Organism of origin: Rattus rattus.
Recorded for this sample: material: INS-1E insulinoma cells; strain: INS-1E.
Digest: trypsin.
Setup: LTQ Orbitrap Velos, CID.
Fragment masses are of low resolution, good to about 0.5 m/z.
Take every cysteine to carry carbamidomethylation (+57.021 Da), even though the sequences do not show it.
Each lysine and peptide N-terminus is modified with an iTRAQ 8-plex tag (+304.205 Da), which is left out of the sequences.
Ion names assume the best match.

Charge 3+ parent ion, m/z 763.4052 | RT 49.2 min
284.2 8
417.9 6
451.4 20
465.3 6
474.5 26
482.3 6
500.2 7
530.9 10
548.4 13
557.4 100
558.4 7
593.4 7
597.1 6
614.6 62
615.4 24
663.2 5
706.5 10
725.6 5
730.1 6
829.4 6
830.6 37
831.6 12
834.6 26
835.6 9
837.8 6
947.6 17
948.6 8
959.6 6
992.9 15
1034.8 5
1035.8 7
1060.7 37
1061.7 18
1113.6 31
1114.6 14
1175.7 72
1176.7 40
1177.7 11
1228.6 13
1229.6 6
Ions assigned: {"451.4": "y1 +K", "614.6": "y2 +Y", "830.6": "y4 +SE", "959.6": "y5 +E", "1113.6": "y7 +PG", "557.4": "y7²⁺", "1228.6": "y8 +D", "465.3": "b1 +C", "593.4": "b2 +Q", "706.5": "b3 +L", "834.6": "b4 +Q", "417.9": "b4²⁺", "947.6": "b5 +L", "474.5": "b5²⁺", "1060.7": "b6 +L", "530.9": "b6²⁺", "1175.7": "b7 +D", "730.1": "b10²⁺ +PGE", "725.6": "y3-H2O", "548.4": "y7-H2O²⁺", "615.4": "y2 M+1", "831.6": "y4 M+1", "835.6": "b4 M+1", "948.6": "b5 M+1", "1061.7": "b6 M+1", "1114.6": "y7 M+1", "1176.7": "b7 M+1", "1229.6": "y8 M+1"}
Assignment: CQLQLLDPGESEYK
P(correct): 0.99
Calculated monoisotopic mass: 2287.1980 Da | Precursor mass error: -1.8 ppm | Explained intensity: 88% | Backbone bonds with an ion: 11 of 13 | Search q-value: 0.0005 | Neutral mass: 2287.194 Da